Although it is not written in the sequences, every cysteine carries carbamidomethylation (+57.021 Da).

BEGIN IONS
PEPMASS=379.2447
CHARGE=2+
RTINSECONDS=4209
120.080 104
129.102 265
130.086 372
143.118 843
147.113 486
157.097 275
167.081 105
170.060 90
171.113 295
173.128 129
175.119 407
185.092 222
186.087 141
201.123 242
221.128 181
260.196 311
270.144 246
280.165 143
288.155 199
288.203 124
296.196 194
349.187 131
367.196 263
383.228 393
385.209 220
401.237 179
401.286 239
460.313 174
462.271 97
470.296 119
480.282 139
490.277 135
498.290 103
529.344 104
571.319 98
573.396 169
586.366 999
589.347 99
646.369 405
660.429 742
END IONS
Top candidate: SLSPLIK 55% / ISPVTLK 40%
More than one sequence is compatible with the scan.
Peak annotations (top candidate):
147.11 → y1
260.20 → y2
201.12 → b2
288.16 → b3
385.21 → b4
498.29 → b5
129.10 → y1-H2O
130.09 → y1-NH3
270.14 → b3-H2O
367.20 → b4-H2O
480.28 → b5-H2O
173.13 → a2
470.30 → a5

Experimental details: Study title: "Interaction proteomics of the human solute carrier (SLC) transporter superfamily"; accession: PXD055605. The specimen is from Homo sapiens. Doxycycline-induced (1 µg/mL, 24 h) tagged SLC in HEK 293 cells; NP-40 lysis, StrepTactin pulldown, SDS elution, SP3 trypsin/Lys-C digestion, C18 stage-tip; label-free nano-LC-MS/MS on Q Exactive with 50 cm C18 column. Experimental condition: strain: HEK 293 Jump In T-REx; material: cells; genotype: overexpression of strep-HA-tagged SLC15A3; treatment: doxycycline induction; dose: 1 µg/mL doxycycline; time: 24 h induction; medium: high-glucose DMEM with 10% FBS; extract: StrepTactin affinity purification. Digestion was done with trypsin. The instrument in this experiment was Q Exactive; ions were fragmented by HCD.